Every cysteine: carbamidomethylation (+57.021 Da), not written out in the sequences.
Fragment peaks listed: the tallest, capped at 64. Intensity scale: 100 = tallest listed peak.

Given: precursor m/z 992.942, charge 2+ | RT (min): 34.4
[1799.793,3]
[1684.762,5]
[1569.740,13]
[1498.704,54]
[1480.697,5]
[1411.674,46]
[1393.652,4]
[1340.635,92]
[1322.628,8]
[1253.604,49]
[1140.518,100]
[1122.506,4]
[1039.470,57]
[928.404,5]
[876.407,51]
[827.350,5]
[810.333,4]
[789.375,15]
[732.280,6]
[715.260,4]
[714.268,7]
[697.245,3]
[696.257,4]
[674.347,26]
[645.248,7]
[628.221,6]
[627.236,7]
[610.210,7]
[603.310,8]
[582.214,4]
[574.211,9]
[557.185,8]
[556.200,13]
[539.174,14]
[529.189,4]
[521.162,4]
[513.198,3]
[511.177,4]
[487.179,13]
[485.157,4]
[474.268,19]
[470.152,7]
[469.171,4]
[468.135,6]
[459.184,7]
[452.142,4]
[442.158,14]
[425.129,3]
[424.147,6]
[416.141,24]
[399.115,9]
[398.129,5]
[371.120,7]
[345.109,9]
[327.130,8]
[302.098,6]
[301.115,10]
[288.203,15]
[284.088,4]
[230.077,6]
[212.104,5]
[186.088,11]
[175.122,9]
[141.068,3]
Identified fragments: 175.12 (y1 +R), 288.20 (y2 +L), 474.27 (y4 +GE), 603.31 (y5 +E), 674.35 (y6 +A), 789.38 (y7 +D), 876.41 (y8 +S), 1039.47 (y9 +Y), 1140.52 (y10 +T), 1253.60 (y11 +L), 1340.64 (y12 +S), 1411.67 (y13 +A), 1498.70 (y14 +S), 1569.74 (y15 +A), 1684.76 (y16 +D), 1799.79 (y17 +D), 186.09 (b2 +AN), 301.12 (b3 +D), 416.14 (b4 +D), 487.18 (b5 +A), 574.21 (b6 +S), 645.25 (b7 +A), 732.28 (b8 +S), 1122.51 (y10-H2O), 1322.63 (y12-H2O), 1393.65 (y13-H2O), 1480.70 (y14-H2O), 284.09 (b3-NH3), 398.13 (b4-H2O), 399.12 (b4-NH3), 469.17 (b5-H2O), 470.15 (b5-NH3), 556.20 (b6-H2O), 557.19 (b6-NH3), 627.24 (b7-H2O), 628.22 (b7-NH3), 714.27 (b8-H2O), 715.26 (b8-NH3), 827.35 (b9-H2O), 928.40 (b10-H2O), 459.18 (a5), 230.08 (internal ND), 302.10 (internal DDA), 345.11 (internal NDD)
Leading candidate: ANDDASASLTYSDAEGELR
Confidence in the match: 99%
Modifications: none; Bonds covered: 16 of 18; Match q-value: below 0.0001; Organism: Photorhabdus laumondii

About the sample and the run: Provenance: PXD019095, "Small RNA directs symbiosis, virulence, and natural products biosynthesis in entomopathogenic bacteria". Material from Photorhabdus laumondii was analysed. Cell pellets lysed in deoxycholate buffer, reduced with TCEP, alkylated with chloroacetamide, trypsin digested, desalted on C18 spin columns; nanoLC C18 30 min gradient on Q Exactive Plus, label-free quantification. Peptides were produced with trypsin as the protease.